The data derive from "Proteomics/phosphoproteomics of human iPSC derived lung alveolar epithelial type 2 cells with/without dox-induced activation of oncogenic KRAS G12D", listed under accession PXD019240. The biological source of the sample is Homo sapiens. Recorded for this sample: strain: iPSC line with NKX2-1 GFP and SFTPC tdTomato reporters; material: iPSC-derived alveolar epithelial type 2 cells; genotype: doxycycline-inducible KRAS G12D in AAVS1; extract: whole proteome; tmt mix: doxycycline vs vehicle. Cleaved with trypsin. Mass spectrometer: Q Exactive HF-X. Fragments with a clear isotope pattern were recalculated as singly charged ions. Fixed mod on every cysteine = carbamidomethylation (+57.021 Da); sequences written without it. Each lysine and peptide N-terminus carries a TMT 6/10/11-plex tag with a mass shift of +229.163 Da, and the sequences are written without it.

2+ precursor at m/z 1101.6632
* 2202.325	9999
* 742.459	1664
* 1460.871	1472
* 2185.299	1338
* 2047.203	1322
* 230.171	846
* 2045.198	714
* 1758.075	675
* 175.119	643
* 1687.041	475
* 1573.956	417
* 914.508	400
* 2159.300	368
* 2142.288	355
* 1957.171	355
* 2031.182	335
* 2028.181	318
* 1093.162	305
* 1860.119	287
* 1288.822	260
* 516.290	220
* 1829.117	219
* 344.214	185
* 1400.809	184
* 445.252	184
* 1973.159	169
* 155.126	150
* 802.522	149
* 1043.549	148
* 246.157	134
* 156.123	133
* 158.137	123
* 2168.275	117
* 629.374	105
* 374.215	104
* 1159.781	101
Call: NTKKEGDLIAAQAR (secure, 99%)
Mods: only the fixed ones; Elemental formula: C87[13C]12H171N24[15N]3O28; Calculated monoisotopic mass: 2201.3101 Da; Precursor mass error: +0.8 ppm; Intensity explained: 76%; Backbone bonds with an ion: 11 of 13; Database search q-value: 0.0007; Source protein: Prelamin-A/C (LMNA, P02545); Protein positions: 120-133; Order not fixed by the main ion series: T2-K3, G6-D7
Marked peaks:
175.119 y1+
230.171 cleaved tag
246.157 y2+
344.214 b1+
374.215 y3+
516.290 y5+
629.374 y6+
742.459 y7+
802.522 b3+
914.508 y9+
1043.549 y10+
1093.162 precursor-NH3++
1159.781 b4+
1288.822 b5+
1400.809 y11+
1460.871 b7+
1573.956 b8+
1687.041 b9+
1758.075 b10+
1829.117 b11+
1957.171 b12+
2202.325 precursor+